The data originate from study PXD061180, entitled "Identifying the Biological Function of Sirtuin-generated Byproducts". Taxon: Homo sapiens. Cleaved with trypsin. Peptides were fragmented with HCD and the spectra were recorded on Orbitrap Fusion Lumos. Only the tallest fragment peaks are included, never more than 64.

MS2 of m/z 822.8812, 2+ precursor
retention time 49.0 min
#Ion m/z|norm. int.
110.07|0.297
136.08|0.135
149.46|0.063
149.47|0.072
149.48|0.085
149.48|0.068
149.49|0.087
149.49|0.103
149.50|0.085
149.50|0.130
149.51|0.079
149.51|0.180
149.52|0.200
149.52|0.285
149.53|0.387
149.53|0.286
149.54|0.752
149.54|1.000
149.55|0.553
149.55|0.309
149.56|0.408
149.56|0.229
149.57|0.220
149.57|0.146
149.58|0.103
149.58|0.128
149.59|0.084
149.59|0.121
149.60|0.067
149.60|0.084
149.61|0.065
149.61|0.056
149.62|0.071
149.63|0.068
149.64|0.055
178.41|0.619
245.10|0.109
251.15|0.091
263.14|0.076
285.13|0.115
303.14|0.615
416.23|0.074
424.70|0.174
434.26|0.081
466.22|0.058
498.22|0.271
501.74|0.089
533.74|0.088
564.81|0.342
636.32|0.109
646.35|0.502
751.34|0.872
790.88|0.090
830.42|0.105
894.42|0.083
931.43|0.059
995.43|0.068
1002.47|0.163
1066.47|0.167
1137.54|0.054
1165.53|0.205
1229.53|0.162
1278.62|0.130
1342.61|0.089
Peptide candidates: {"[+304.2071]-ESDDPM[+15.9949]AYIHF": "near certain, 99%"}
Precursor mass error: +1.0 ppm | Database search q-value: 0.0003 | From protein: Endoplasmin (HSP90B1, P14625) | Residues: 365-375 | Observed mass: 1643.748 Da | Peptide ends: one end was not made by the enzyme | Stretches of unproven order: S2-D3, P5-M6, H10-F11
Peak annotations:
110.07 → Imm-H
136.08 → Imm-Y
285.13 → y2-H2O
303.14 → y2
416.23 → y3
434.26 → b1
636.32 → b3
751.34 → b4
790.88 → parent-CH4SO 2+
830.42 → y7-CH4SO
894.42 → y7
931.43 → b6-CH4SO
995.43 → b6
1002.47 → b7-CH4SO
1066.47 → b7
1165.53 → b8-CH4SO
1229.53 → b8
1278.62 → b9-CH4SO
1342.61 → b9